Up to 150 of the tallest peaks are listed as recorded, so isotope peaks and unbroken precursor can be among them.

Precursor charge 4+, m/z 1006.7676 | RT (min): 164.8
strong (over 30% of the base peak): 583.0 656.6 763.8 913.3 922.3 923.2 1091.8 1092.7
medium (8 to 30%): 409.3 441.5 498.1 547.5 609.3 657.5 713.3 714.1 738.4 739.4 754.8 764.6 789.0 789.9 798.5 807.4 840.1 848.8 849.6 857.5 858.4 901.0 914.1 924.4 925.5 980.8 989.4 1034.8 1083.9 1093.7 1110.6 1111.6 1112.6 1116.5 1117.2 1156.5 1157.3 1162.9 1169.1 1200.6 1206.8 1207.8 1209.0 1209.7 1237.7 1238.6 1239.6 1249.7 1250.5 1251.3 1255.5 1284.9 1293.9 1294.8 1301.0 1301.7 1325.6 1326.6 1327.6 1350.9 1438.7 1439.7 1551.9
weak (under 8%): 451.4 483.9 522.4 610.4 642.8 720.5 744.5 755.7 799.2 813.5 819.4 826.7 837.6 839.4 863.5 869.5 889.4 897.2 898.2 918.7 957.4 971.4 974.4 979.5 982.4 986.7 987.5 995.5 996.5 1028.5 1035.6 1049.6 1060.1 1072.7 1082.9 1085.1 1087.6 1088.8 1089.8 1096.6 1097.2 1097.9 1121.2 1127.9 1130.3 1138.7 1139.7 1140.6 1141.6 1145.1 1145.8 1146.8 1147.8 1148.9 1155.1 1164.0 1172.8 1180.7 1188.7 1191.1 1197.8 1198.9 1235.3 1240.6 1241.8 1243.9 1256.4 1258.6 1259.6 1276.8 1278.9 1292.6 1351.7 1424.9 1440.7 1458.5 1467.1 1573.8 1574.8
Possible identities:
  [TMTpro]-GHPLGDIVAFLTSTEPQYGQGILSQDAWESLFSR: 0.99
Modifications: a TMTpro tag on the N-terminus; Calculated monoisotopic mass: 4023.0339 Da; Matched intensity: 36%; Cleavages seen: 22 of 33; Observed mass: 4023.041 Da; Order not fixed by the main ion series: G1-D6, I7-V8, P16-Q17, G19-Q20, A27-W28, F32-R34
Annotated peaks: 409.3: y(3); 441.5: b(6)^2+; 522.4: y(4); 547.5: b(8)^2+; 583.0: b(9)^2+; 609.3: y(5); 610.4: y(5) M+1; 656.6: b(10)^2+; 713.3: b(11)^2+; 738.4: y(6); 763.8: b(12)^2+; 857.5: b(14)^2+; 863.5: b(6)-H2O; 922.3: b(15)^2+; 995.5: y(8); 1034.8: b(17)^2+; 1091.8: y(19)^2+; 1110.6: y(9); 1111.6: y(9) M+1; 1116.5: b(18)^2+; 1156.5: y(20)^2+; 1206.8: y(21)^2+; 1209.0: b(20)^2+; 1238.6: y(10); 1239.6: y(10) M+1; 1284.9: b(22)-H2O^2+; 1293.9: b(22)^2+; 1301.0: y(23)^2+; 1325.6: y(11); 1424.9: b(11); 1438.7: y(12); 1439.7: y(12) M+1; 1551.9: y(13)

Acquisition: Organism: Homo sapiens. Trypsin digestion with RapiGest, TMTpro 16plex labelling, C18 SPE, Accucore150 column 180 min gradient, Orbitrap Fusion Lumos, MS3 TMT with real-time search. Sample details: strain: HEK293T; material: cultured cells; extract: AHA-labelled newly synthesized proteins, streptavidin enrichment. Protease: trypsin. MS instrument: Orbitrap Fusion Lumos | fragmentation: CID. Fragment masses are of low resolution, good to about 0.5 m/z.